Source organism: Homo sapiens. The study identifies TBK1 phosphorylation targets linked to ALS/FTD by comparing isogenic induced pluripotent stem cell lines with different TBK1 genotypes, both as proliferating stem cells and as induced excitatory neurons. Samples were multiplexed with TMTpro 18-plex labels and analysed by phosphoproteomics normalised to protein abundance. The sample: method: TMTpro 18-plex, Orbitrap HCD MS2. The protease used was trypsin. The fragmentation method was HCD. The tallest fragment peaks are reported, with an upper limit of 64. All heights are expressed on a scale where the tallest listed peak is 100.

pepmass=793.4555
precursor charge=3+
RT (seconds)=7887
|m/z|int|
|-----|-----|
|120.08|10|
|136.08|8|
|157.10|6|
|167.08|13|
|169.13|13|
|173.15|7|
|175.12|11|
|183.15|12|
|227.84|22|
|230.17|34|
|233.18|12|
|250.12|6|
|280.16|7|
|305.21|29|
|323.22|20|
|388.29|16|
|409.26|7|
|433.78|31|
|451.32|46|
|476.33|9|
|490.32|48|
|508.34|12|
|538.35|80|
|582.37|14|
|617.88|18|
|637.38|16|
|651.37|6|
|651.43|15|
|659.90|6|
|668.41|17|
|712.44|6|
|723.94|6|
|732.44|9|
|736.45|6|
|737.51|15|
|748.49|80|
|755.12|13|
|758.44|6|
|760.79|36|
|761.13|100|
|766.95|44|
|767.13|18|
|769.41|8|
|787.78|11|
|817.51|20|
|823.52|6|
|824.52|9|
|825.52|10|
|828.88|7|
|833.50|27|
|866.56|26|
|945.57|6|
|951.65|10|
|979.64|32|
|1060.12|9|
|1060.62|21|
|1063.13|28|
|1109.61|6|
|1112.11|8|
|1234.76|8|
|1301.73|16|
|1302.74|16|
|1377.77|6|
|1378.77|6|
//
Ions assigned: 451.32: y1+, 538.35: y2+, 651.43: y3+, 748.49: y4+, 737.51: b1+, 866.56: b2+, 433.78: b2++, 979.64: b3+, 490.32: b3++, 582.37: b5++, 1234.76: b6+, 617.88: b6++, 668.41: b7++, 732.44: b8++, 817.51: y5-H3PO4+, 409.26: y5-H3PO4++, 945.57: y6-H3PO4+, 1301.73: y10-H3PO4+, 651.37: y10-H3PO4++, 766.95: b9-H3PO4++, 951.65: a3+, 760.79: prec-H3PO4+++, 787.78: prec-NH3+++, 305.21: cleaved tag, 1302.74: y10-H3PO4+ isotope
Suggested sequence: [TMTpro]-K[TMTpro]EIPSATQS[Phospho]PISK[TMTpro] (99%)
Molecular formula: C84[13C]21H180N19[15N]6O33P; Error: +0.3 ppm; Explained intensity: 54%; Bond coverage: 11 of 12; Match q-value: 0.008; Measured neutral mass: 2377.345 Da; Peptide ends: one end was not made by the enzyme